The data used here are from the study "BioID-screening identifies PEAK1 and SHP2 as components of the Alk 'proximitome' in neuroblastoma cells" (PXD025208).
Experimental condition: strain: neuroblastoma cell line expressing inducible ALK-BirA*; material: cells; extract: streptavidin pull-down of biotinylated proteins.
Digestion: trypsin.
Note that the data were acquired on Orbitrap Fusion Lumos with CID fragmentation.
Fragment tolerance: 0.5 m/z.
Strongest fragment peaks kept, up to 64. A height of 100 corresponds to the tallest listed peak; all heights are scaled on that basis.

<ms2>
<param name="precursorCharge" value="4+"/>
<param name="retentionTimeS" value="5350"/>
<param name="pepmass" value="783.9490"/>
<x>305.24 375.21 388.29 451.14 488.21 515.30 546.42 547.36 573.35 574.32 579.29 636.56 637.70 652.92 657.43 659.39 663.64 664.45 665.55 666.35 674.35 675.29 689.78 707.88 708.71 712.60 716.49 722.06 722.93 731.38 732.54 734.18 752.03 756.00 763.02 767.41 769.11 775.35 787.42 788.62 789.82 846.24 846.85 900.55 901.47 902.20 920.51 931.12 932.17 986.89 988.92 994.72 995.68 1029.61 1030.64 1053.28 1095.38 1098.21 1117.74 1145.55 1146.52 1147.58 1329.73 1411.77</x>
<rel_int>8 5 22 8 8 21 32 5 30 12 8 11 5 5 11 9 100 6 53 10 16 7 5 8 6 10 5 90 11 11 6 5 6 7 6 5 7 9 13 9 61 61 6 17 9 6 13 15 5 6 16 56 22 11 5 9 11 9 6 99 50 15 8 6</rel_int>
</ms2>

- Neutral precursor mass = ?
  (m/z − 1.00728) × 4 = 3131.767 Da.

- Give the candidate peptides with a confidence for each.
  (tmtpro)-QGALLLEQDGIIK(tmtpro)PWMGGEISLR (99%)

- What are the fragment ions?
  375.21 (y3 +SLR), 488.21 (y4 +I), 731.38 (y7 +GGE), 1145.55 (y10 +PWM), 573.35 (y10++), 789.82 (y11++ +K(tmtpro)), 846.24 (y12++ +I), 931.12 (y14++ +GI), 988.92 (y15++ +D), 659.39 (y15+++), 787.42 (b5), 900.55 (b6 +L), 1029.61 (b7 +E), 515.30 (b7++), 1329.73 (b10 +QDG), 665.55 (b10++), 722.06 (b11++ +I), 994.72 (b13++ +IK(tmtpro)), 657.43 (b4-NH3 or y6-NH3), 674.35 (y6 or b4), 732.54 (y7 M+1), 901.47 (b6 M+1), 1030.64 (b7 M+1), 1146.52 (y10 M+1)

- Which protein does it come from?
  Bifunctional ligase/repressor BirA (birA, P06709, Escherichia coli), residues 295 to 317.

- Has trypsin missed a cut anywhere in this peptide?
  Count: 0.